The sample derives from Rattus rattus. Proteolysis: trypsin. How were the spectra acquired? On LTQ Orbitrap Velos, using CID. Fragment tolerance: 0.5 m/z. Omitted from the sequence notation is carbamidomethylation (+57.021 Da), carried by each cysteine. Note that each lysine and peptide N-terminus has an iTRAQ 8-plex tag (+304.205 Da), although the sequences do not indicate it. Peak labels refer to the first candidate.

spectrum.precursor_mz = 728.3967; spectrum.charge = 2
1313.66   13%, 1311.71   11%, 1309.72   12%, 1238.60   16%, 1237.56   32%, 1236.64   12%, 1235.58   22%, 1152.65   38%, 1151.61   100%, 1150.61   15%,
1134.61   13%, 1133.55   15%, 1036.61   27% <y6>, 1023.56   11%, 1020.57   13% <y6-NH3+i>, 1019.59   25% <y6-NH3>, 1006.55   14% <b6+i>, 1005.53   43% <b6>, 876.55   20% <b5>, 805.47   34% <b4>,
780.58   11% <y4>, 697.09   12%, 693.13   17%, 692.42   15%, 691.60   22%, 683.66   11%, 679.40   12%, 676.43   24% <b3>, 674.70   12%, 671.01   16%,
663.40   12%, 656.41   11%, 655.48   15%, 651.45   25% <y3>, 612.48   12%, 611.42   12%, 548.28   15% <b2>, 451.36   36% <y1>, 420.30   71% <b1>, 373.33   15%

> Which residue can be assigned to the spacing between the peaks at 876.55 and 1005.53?
The residue matching the gap of 128.98 is glutamate (E), residue mass 129.04.

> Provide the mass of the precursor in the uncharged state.
Take the m/z, subtract 1.00728, multiply what remains by 2, and you get 1454.779 Da.

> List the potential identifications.
DQQEAEK (very high)